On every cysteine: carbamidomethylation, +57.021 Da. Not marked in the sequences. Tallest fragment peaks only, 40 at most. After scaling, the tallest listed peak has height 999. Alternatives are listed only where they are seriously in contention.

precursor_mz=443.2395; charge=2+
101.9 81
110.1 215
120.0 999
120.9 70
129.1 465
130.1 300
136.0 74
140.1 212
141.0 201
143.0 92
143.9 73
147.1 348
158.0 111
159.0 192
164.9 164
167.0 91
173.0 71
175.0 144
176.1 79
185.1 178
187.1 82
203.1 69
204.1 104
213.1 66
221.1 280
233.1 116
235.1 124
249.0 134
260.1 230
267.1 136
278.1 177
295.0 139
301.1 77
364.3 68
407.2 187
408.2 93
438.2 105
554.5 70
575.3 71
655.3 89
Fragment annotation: {"147.1": "y1", "260.1": "y2", "407.2": "y3", "554.5": "y4", "655.3": "y5", "129.1": "y1-H2O", "213.1": "b2-H2O", "101.9": "a1", "203.1": "a2", "120.0": "immonium F"}
Candidate: ETTFFLK
Confidence: confident, 98%
Calculated mass: 884.4644 Da
Mass error: +0.1 ppm
Backbone bonds with an ion: 5 of 6
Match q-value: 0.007
Protein match: ATPase family AAA domain-containing protein 5 (ATAD5, Q96QE3)
Protein's organism: Homo sapiens

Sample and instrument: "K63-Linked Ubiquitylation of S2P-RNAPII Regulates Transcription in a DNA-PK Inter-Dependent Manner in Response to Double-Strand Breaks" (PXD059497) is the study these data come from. The sample was taken from Homo sapiens. The digestion used trypsin. Run on Orbitrap Fusion Lumos, fragmented with HCD. Expect fragment mass errors of up to 0.5 m/z.